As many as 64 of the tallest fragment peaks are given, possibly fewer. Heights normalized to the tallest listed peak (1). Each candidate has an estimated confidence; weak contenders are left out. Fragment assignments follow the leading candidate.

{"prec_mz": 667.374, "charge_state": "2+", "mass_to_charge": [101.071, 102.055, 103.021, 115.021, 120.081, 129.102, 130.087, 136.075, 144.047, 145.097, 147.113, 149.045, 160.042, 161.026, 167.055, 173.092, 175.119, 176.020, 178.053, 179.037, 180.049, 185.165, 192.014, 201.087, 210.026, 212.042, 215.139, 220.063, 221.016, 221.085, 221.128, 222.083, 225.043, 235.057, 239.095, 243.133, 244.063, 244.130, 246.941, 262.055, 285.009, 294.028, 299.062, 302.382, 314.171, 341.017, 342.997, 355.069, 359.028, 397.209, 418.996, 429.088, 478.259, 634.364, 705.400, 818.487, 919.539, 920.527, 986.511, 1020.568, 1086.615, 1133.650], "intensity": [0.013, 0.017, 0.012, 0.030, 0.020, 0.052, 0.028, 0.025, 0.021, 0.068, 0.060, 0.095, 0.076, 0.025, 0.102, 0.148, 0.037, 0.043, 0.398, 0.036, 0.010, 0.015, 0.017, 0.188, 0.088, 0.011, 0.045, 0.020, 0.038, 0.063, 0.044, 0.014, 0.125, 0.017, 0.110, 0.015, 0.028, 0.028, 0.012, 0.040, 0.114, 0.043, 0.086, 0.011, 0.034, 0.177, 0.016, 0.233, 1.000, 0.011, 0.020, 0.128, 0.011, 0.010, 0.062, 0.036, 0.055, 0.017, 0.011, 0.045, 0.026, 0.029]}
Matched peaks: 147.113 y1, 478.259 y4, 634.364 y5, 705.400 y6, 818.487 y7, 919.539 y8, 1020.568 y9, 1133.650 y10, 201.087 b2, 314.171 b3, 129.102 y1-H2O, 130.087 y1-NH3, 397.209 b4-H2O, 173.092 a2, 102.055 immonium E, 136.075 immonium Y
Sequence: AELTTLARPYAK
Match confidence: 99%
Elemental formula: C60H100N16O18 | Monoisotopic mass: 1332.7402 Da | Share of listed intensity explained: 18% | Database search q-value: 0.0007 | Order not shown by the fragments: A1-E2, P9-A11

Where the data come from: The peptides come from proteins digested with trypsin. Which instrument? Orbitrap Fusion. Charge deconvolution was applied to those fragments whose charge was readable.